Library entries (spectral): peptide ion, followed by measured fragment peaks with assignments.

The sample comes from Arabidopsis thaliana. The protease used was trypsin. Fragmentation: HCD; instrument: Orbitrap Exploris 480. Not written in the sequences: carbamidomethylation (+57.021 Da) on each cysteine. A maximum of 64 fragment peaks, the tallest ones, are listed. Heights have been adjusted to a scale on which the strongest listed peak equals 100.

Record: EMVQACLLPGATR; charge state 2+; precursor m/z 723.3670
123.512 : 6,
129.100 : 17,
130.048 : 8,
130.085 : 6,
136.074 : 45,
143.080 : 27,
150.726 : 6,
159.090 : 7,
167.091 : 10,
175.069 : 13,
185.052 : 6,
185.090 : 10,
186.607 : 7,
187.141 : 9,
191.081 : 13,
193.106 : 9,
200.100 : 7 internal-QA,
227.334 : 6,
228.132 : 21 internal-VQ,
233.092 : 32 a2,
237.120 : 22,
240.096 : 6,
243.077 : 7 b2-H2O,
244.211 : 16,
245.210 : 9,
258.104 : 12,
261.087 : 41 b2,
262.489 : 6,
270.188 : 7,
286.099 : 9,
341.190 : 7,
342.144 : 11 b3-H2O,
343.102 : 7,
404.219 : 7 y4,
435.301 : 26,
442.233 : 9,
461.287 : 7,
479.290 : 30,
484.244 : 13 y5-NH3,
501.270 : 100 y5,
513.272 : 8,
541.235 : 11 b5-H2O,
614.352 : 36 y6,
633.263 : 8,
704.479 : 46,
705.487 : 88,
727.433 : 24 y7,
813.347 : 7,
887.461 : 57 y8,
958.501 : 75 y9,
1049.451 : 7,
1069.524 : 13 y10-NH3,
1086.563 : 36 y10,
1112.979 : 8,
1164.005 : 8,
1164.488 : 11,
1185.617 : 11 y11
How sure: confident, 99%